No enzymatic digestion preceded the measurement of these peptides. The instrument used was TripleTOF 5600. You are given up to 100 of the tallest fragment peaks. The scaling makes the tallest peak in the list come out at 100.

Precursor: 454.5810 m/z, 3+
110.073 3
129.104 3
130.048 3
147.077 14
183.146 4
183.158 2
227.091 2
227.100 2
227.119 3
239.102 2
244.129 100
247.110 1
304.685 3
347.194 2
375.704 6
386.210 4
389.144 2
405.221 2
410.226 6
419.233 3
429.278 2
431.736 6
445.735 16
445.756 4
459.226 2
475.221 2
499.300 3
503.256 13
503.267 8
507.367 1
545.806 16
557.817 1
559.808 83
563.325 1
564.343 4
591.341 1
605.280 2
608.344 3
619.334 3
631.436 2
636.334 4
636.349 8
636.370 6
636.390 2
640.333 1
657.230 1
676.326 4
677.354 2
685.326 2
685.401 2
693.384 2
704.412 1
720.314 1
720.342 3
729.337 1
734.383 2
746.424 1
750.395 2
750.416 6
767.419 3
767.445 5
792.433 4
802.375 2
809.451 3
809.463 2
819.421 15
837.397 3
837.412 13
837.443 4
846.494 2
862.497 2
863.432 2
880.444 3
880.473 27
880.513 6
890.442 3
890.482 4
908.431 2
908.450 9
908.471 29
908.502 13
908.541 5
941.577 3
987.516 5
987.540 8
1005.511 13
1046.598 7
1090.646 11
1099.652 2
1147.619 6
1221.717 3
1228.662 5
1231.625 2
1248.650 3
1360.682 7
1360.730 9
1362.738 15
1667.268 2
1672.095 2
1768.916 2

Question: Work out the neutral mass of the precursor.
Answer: Result 1360.721 Da; calc: (m/z − 1.00728) × 3.

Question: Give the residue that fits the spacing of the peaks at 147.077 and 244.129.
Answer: They sit 97.052 apart, and that matches proline (P) (residue mass 97.053).

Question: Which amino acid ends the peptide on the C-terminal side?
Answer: Glutamine, i.e. Q.

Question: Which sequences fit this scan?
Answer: TQRLHGGSAPLPQ 0.99

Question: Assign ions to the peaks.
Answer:
  110.073 imm. H
  130.048 y1-17
  147.077 y1
  227.100 y2-17
  244.129 y2
  347.194 b6^2
  375.704 b7^2
  386.210 b3
  410.226 b8-18^2
  419.233 b8^2
  445.735 b9-18^2
  499.300 b4
  503.267 b10^2
  557.817 y11-18^2
  559.808 b11^2
  608.344 b12^2
  619.334 b5-17
  636.349 b5
  693.384 b6
  750.395 b7
  819.421 b8-18
  837.443 b8
  863.432 y9
  880.473 a9
  890.442 b9-18
  908.471 b9
  987.516 b10-18
  1005.511 b10